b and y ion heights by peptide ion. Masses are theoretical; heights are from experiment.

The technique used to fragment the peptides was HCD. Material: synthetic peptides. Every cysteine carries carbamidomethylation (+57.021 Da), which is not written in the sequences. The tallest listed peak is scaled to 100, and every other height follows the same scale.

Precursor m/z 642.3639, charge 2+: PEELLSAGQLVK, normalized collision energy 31
147.113|14% <y1>
227.103|80% <b2>
246.181|14% <y2>
356.145|90% <b3>
359.265|11% <y3>
469.229|52% <b4>
487.324|3% <y4>
544.345|23% <y5>
582.313|15% <b5>
615.382|25% <y6>
669.345|5% <b6>
702.414|100% <y7>
740.383|3% <b7>
815.499|72% <y8>
925.463|9% <b9>
928.583|38% <y9>
1038.547|4% <b10>
1057.625|58% <y10>
1137.615|1% <b11>
1186.668|26% <y11>

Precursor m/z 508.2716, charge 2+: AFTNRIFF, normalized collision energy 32
166.086|27% <y1>
219.113|14% <b2>
295.656|2% <b5^2>
313.155|12% <y2>
320.160|2% <b3>
582.340|4% <y4>
590.305|26% <b5>
696.383|21% <y5>
703.389|16% <b6>
797.430|100% <y6>
850.457|11% <b7>
944.499|5% <y7>

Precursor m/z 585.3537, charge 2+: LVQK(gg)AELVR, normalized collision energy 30
175.119|20% <y1>
213.160|25% <b2>
274.187|8% <y2>
341.218|12% <b3>
387.271|14% <y3>
415.248|3% <y6^2>
479.277|41% <y7^2>
516.314|20% <y4>
528.812|34% <y8^2>
583.356|4% <b4>
587.351|68% <y5>
654.393|3% <b5>
783.436|5% <b6>
829.489|61% <y6>
896.520|3% <b7>
957.548|100% <y7>
995.588|4% <b8>
1056.616|6% <y8>

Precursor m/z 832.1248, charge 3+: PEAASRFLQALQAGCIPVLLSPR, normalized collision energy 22
227.103|3% <b2>
272.172|7% <y2>
298.140|2% <b3>
359.204|25% <y3>
369.177|1% <b4>
391.250|15% <y7^2>
447.792|3% <y8^2>
472.288|6% <y4>
500.764|4% <b9^2>
527.807|3% <y9^2>
536.283|22% <b10^2>
585.372|6% <y5>
591.837|4% <y11^2>
592.825|23% <b11^2>
612.310|2% <b6>
655.866|8% <y12^2>
656.854|48% <b12^2>
684.440|1% <y6>
692.373|49% <b13^2>
712.408|4% <y13^2>
720.883|17% <b14^2>
747.927|2% <y14^2>
759.378|1% <b7>
781.493|100% <y7>
800.899|30% <b15^2>
857.441|61% <b16^2>
872.462|5% <b8>
894.577|13% <y8>
955.501|5% <b18^2>
1000.521|6% <b9>
1012.043|4% <b19^2>
1054.608|14% <y9>
1068.585|16% <b20^2>
1071.558|5% <b10>
1111.629|36% <y10>
1112.101|4% <b21^2>
1134.636|3% <y21^2>
1182.666|22% <y11>
1184.642|13% <b11>
1310.725|10% <y12>
1312.701|6% <b12>
1383.738|1% <b13>
1440.759|2% <b14>
1600.790|1% <b15>
1713.874|2% <b16>

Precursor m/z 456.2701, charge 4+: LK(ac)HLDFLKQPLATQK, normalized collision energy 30
147.113|41% <y1>
275.171|13% <y2>
284.197|14% <b2>
325.187|47% <b5^2>
329.200|31% <y6^2>
376.219|39% <y3>
389.229|13% <b9^3>
398.721|5% <b6^2>
421.256|52% <b3>
421.580|37% <b10^3>
430.247|13% <y11^3>
447.256|100% <y4>
455.263|6% <b7^2>
457.277|7% <y8^2>
519.311|6% <b8^2>
560.340|21% <y5>
570.330|7% <y14^3>
583.340|26% <b9^2>
631.866|19% <b10^2>
644.867|7% <y11^2>
649.367|26% <b5>
657.393|77% <y6>
796.435|39% <b6>
909.519|27% <b7>
913.547|5% <y8>

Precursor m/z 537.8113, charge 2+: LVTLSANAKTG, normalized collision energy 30
177.087|9% <y2>
213.160|85% <b2>
305.182|11% <y3>
314.207|22% <b3>
376.219|7% <y4>
381.211|2% <y8^2>
427.292|1% <b4>
431.735|8% <y9^2>
481.269|2% <y10^2>
490.262|9% <y5>
514.324|1% <b5>
561.299|14% <y6>
648.331|56% <y7>
761.415|24% <y8>
770.441|3% <b8>
862.463|100% <y9>
961.531|7% <y10>

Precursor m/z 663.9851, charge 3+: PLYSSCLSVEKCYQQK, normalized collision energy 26
147.113|3% <y1>
211.144|20% <b2>
374.207|4% <b3>
461.239|1% <b4>
585.285|1% <y9^2>
641.827|2% <y10^2>
708.302|2% <b6>
721.842|2% <y11^2>
726.324|4% <y5>
765.358|10% <y12^2>
808.874|23% <y13^2>
854.419|4% <y6>
890.406|100% <y14^2>
908.418|1% <b8>
946.948|24% <y15^2>
983.461|4% <y7>
1082.530|2% <y8>
1169.562|3% <y9>

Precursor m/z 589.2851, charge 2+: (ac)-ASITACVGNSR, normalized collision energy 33
175.119|13% <y1>
201.087|12% <b2>
262.151|5% <y2>
314.171|17% <b3>
346.661|5% <y6^2>
376.194|7% <y3>
415.219|19% <b4>
432.703|1% <y8^2>
433.215|38% <y4>
486.256|2% <b5>
532.284|23% <y5>
692.314|52% <y6>
745.355|1% <b7>
763.352|56% <y7>
864.399|100% <y8>
977.483|3% <y9>

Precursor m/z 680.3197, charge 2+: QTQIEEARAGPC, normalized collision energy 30
179.048|3% <y1>
230.114|59% <b2>
276.101|21% <y2>
333.123|11% <y3>
358.172|15% <b3>
404.160|4% <y4>
471.256|3% <b4>
560.261|15% <y5>
565.767|2% <y10^2>
631.298|32% <y6>
760.341|53% <y7>
889.383|100% <y8>
956.480|8% <b8>
1002.467|43% <y9>
1027.517|3% <b9>
1084.538|5% <b10>
1130.526|21% <y10>
1231.574|4% <y11>

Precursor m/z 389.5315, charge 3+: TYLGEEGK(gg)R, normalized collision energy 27
175.119|11% <y1>
209.132|2% <y2^2>
265.118|48% <b2>
302.164|2% <y4^2>
366.685|10% <y5^2>
378.202|2% <b3>
395.196|9% <y6^2>
417.257|15% <y2>
435.224|3% <b4>
451.738|20% <y7^2>
474.278|44% <y3>
533.270|2% <y8^2>
603.321|43% <y4>
732.363|48% <y5>
789.385|100% <y6>
902.469|4% <y7>

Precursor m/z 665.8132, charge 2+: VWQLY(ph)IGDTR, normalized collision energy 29
175.119|9% <y1>
276.167|64% <y2>
286.155|62% <b2>
391.194|3% <y3>
414.214|37% <b3>
448.215|31% <y4>
523.239|15% <y8^2>
527.298|4% <b4>
561.299|32% <y5>
616.279|20% <y9^2>
770.327|4% <b5>
804.329|64% <y6>
917.413|100% <y7>
1045.471|16% <y8>

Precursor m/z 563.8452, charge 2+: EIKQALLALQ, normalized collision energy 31
147.076|100% <y1>
243.134|9% <b2>
260.160|49% <y2>
331.198|8% <y3>
342.208|4% <b6^2>
371.229|2% <b3>
398.750|6% <b7^2>
434.269|4% <b8^2>
444.282|4% <y4>
499.287|3% <b4>
570.325|4% <b5>
683.409|10% <b6>
796.493|9% <b7>
867.530|23% <b8>
884.556|5% <y8>
980.614|8% <b9>

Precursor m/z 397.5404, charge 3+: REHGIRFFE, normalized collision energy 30
148.060|39% <y1>
212.109|75% <b3^2>
240.619|17% <b4^2>
286.151|45% <b2>
295.129|7% <y2>
375.212|100% <b6^2>
423.210|9% <b3>
448.746|38% <b7^2>
453.235|5% <y7^2>
480.231|16% <b4>
522.280|32% <b8^2>
598.298|22% <y4>
711.382|16% <y5>
768.404|51% <y6>

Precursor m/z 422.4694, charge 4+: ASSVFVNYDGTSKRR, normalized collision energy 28
159.076|12% <b2>
175.119|34% <y1>
328.174|6% <y8^3>
345.177|12% <b4>
352.712|88% <y6^2>
410.225|62% <y7^2>
491.757|62% <y8^2>
548.778|100% <y9^2>
598.313|28% <y10^2>
671.847|34% <y11^2>
721.381|3% <y12^2>